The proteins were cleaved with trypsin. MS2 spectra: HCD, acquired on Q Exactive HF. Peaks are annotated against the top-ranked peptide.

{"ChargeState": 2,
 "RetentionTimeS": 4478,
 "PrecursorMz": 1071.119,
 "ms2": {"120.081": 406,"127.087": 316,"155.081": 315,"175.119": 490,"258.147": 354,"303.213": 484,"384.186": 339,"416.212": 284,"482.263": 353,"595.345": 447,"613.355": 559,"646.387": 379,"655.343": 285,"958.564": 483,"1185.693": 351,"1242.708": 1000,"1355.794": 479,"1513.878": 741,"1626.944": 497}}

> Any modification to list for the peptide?
No, nothing to report.

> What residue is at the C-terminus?
Residue: arginine (R).

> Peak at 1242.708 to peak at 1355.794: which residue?
A residue mass of 113.084, that of leucine or isoleucine (L/I), matches the observed gap of 113.086.

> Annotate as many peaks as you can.
y1 (175.119); y2 (303.213); y5 (646.387); y8 (958.564); y10 (1185.693); y11 (1242.708); y12 (1355.794); y14 (1513.878); y15 (1626.944); b3 (258.147); y11-NH3(2+) (613.355); b5-H2O (384.186)

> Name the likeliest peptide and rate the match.
AVSSGILSALGNLLAQTIEKR [99%]

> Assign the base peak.
The ion y11 gives the peak at m/z 1242.708; it corresponds to the last 11 residues (GNLLAQTIEKR), charge 1+.